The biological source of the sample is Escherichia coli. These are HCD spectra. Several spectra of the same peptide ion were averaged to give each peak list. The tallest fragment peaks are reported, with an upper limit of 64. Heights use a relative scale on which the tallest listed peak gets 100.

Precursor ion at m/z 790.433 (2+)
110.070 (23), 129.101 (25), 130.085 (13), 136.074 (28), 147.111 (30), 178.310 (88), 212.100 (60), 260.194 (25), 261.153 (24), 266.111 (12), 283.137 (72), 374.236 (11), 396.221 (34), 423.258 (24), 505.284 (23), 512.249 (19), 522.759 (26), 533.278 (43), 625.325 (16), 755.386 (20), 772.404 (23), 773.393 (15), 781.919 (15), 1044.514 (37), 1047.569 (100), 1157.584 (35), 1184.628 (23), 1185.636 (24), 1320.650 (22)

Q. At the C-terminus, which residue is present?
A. Lysine, i.e. K.

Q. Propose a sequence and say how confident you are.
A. NPALHPGQSAAIYLK
Est. probability: 99%

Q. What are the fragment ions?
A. {"110.070": "immonium H", "129.101": "y1-H2O", "130.085": "y1-NH3", "136.074": "immonium Y", "147.111": "y1", "212.100": "b2", "260.194": "y2", "266.111": "b3-NH3", "283.137": "b3", "396.221": "b4", "423.258": "y3", "505.284": "a5", "522.759": "b11 2+", "533.278": "b5", "1044.514": "b11", "1047.569": "y10", "1157.584": "b12", "1184.628": "y11", "1185.636": "y11 13C", "1320.650": "b13"}

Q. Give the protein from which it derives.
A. Phenylalanine--tRNA ligase beta subunit (pheT, P07395), residues 641 to 655.